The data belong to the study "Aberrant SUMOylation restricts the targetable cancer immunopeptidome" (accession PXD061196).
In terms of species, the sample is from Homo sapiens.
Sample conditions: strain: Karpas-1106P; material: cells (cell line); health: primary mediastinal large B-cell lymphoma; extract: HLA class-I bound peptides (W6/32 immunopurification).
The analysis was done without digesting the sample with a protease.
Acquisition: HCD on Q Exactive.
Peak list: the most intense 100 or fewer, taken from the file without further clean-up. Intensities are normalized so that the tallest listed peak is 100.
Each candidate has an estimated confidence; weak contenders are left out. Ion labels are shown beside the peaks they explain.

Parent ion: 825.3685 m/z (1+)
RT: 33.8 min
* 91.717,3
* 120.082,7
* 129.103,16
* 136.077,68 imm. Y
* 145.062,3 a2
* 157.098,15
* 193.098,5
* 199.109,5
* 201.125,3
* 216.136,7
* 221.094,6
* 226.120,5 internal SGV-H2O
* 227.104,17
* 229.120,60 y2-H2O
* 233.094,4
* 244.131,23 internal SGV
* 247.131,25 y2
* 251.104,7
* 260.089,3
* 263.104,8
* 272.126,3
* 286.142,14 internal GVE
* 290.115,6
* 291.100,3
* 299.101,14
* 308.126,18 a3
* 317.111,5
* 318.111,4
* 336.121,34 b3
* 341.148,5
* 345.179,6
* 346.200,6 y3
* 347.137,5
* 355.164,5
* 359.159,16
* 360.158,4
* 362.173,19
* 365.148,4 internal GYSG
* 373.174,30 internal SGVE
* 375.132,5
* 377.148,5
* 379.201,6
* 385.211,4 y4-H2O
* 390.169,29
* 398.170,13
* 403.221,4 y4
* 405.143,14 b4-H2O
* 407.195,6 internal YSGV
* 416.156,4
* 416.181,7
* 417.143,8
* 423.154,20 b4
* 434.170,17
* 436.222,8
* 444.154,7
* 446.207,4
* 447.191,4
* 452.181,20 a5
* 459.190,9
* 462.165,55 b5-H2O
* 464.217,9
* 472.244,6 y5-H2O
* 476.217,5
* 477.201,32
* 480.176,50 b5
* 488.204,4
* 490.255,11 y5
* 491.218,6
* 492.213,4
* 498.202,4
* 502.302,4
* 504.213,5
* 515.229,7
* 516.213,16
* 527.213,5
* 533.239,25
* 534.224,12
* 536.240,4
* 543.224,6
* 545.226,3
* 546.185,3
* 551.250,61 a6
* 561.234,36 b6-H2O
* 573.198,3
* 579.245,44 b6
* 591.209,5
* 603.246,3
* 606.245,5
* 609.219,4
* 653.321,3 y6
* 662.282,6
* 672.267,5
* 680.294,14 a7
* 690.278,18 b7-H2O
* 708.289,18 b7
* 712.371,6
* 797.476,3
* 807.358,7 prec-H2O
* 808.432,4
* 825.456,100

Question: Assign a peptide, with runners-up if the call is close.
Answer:
1. DGYSGVEV (confidence 0.99)

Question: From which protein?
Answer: Small ribosomal subunit protein uS3 (RPS3, P23396), residues 32 to 39.

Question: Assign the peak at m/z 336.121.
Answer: At m/z 336.121 the ion is b3, which denotes the first 3 residues (DGY), charge 1+.